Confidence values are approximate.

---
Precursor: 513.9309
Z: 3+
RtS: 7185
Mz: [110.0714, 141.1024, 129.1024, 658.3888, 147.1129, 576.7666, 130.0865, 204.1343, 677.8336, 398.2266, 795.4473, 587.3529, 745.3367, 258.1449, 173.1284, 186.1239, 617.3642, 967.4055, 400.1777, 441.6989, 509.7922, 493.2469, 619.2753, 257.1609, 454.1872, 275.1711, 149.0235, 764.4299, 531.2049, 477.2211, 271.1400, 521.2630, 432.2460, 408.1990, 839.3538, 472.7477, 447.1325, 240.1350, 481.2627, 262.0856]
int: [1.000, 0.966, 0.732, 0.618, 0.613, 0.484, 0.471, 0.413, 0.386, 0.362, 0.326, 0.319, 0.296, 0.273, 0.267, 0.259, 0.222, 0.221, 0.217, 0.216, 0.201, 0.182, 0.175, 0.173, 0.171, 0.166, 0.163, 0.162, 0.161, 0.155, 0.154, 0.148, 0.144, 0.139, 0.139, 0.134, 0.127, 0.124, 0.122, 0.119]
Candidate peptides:
1. K(cam)DDDTLHAAQLQK | tentative, 50%
2. (cam)-KDDDTLHAAQLQK | tentative, 40%
Too few site-determining ions to place the modification firmly.
Explained peaks under the best match: y1 at 147.1129, y2 at 275.1711, y5 at 587.3529, y6 at 658.3888, y7 at 795.4473, y7^2 at 398.2266, y12^2 at 677.8336, b4 at 531.2049, b6 at 745.3367, b7^2 at 441.6989, b8^2 at 477.2211, b10^2 at 576.7666, y1-H2O at 129.1024, y1-NH3 at 130.0865, y2-H2O at 257.1609, y2-NH3 at 258.1449, int(AAQ) at 271.1400, int(HAAQ) at 408.1990, int(DDDT) at 447.1325, H immonium at 110.0714

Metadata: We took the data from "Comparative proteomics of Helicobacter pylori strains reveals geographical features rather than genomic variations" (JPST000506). Peptides were generated by digestion with trypsin.